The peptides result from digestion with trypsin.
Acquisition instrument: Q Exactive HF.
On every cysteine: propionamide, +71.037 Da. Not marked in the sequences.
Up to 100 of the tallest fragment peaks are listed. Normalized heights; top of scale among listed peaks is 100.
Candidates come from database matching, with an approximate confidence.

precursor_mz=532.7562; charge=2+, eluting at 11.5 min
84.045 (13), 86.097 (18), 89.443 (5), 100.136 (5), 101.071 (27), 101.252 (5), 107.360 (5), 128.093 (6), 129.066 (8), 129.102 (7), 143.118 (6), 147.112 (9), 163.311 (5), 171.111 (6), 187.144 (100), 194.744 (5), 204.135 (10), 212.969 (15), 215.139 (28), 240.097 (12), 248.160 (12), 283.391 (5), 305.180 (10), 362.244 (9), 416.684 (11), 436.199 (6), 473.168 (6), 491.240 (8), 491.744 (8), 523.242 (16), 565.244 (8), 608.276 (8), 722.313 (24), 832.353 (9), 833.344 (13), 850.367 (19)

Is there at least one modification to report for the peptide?
No, none to report.

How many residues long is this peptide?
Its length is 9 residues.

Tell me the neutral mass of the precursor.
Multiplying (m/z − 1.00728) by 2 gives a neutral mass of 1063.498 Da.

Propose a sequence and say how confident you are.
TLQNCETGK
Estimated confidence: high, 99%

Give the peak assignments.
m/z 84.045: imm. E-H2O
m/z 86.097: imm. L/I
m/z 101.071: imm. Q
m/z 129.102: y1-H2O+
m/z 147.112: y1+
m/z 187.144: a2+
m/z 204.135: y2+
m/z 215.139: b2+
m/z 305.180: y3+
m/z 416.684: y7-H2O++
m/z 608.276: y5+
m/z 722.313: y6+
m/z 832.353: y7-H2O+
m/z 833.344: y7-NH3+
m/z 850.367: y7+